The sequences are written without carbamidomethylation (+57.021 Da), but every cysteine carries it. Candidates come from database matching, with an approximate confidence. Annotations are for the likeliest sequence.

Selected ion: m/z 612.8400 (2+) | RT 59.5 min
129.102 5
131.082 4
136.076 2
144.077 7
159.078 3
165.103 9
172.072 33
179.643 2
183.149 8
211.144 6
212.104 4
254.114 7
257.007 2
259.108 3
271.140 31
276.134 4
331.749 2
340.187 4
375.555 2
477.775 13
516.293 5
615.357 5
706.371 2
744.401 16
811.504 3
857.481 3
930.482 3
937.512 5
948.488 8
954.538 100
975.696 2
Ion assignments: {"516.293": "y4", "615.357": "y5", "744.401": "y6", "857.481": "y7", "954.538": "y8", "477.775": "y8(2+)", "172.072": "b2", "271.140": "b3", "937.512": "y8-NH3", "254.114": "b3-NH3", "144.077": "a2", "183.149": "internal PI-CO", "211.144": "internal PI", "340.187": "internal PIE"}
Suggested sequence: NGVPIEVQVNR
Probability: 99%
Mods: none; Molecular formula: C52H89N17O17; Theoretical neutral mass: 1223.6622 Da; Precursor error: +2.6 ppm; Protein: ribose-5-phosphate isomerase (BV898_13795, A0A1W0W9N6); Location: 147-157; Taxon: Hypsibius exemplaris; Neutral mass: 1223.665 Da; Residues whose order the peaks leave open: N1-G2, Q8-R11

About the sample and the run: Species listed for the study: Ramazzottius varieornatus and Hypsibius exemplaris. Experimental condition: material: storage cells; treatment: starved 48 h. Protein digestion was performed with trypsin. The measurements used Orbitrap Exploris 480 as the mass spectrometer and HCD for fragmentation.